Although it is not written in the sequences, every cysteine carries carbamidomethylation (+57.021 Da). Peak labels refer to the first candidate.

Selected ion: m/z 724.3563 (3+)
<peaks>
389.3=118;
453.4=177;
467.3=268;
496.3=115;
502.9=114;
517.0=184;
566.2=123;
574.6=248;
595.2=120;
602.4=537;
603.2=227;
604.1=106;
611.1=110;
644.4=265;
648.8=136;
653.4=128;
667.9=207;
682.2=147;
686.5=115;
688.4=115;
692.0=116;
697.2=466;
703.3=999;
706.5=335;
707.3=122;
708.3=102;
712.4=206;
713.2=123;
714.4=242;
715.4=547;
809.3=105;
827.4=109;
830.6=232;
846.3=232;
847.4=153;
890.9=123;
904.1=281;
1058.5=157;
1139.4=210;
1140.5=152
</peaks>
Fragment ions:
904.1  y17^2
467.3  b9^2
644.4  b13-18^2
574.6  b11^2
830.6  y16^2
1139.4  y11
667.9  y19^3
517.0  b10^2
1140.5  y11 isotope
682.2  b14^2
648.8  y18^3
653.4  b13^2
595.2  y5
688.4  y13^2
496.3  y4
809.3  y7
Proposed peptide: LGGHFVQGHVDGTGTIVSM[Oxidation]DK
Confidence: confident
Modified residues: oxidation on M19; Precursor error: -0.3 ppm; Share of listed intensity explained: 34%; Cleavages seen: 12 of 20; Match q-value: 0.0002; Order not shown by the fragments: L1-G2, V6-G8, G12-T13, T15-I16, S18-K21

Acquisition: Sample source (organism): Ceratopteris richardii. Conditions of this sample: run type: fraction series; material: frond extract; extract: native extract, size exclusion chromatography. The digestion used trypsin. Instrument: Orbitrap Fusion. MS2 resolution: low (0.5 m/z tolerance).